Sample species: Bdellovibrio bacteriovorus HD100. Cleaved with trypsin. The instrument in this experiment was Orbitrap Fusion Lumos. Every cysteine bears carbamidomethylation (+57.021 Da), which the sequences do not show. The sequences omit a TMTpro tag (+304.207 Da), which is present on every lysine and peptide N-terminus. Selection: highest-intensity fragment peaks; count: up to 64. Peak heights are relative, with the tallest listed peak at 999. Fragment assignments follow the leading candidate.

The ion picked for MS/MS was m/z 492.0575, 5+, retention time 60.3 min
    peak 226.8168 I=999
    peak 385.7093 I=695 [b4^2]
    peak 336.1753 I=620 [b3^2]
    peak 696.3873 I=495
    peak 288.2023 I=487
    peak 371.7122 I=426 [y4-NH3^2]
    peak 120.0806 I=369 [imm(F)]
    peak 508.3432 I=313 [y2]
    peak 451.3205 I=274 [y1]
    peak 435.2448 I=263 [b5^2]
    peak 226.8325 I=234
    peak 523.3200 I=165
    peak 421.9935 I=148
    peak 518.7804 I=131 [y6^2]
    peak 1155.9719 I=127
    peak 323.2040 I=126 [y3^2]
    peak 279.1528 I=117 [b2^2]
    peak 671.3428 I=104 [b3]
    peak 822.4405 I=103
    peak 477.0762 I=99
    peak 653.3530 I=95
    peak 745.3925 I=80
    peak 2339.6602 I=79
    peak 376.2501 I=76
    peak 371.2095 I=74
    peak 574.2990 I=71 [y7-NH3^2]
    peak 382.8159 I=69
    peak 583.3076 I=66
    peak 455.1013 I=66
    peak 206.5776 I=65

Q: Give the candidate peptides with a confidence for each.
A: HDNVVFEFQYNNHGK
Conf.: very high
Next best: nothing close

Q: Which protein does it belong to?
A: Uncharacterized protein (Bd2746, Q6MJM7), residues 205 to 219.

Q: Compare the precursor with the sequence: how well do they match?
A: The calculated m/z equals 492.0579; accordingly, the error equals -0.8 ppm.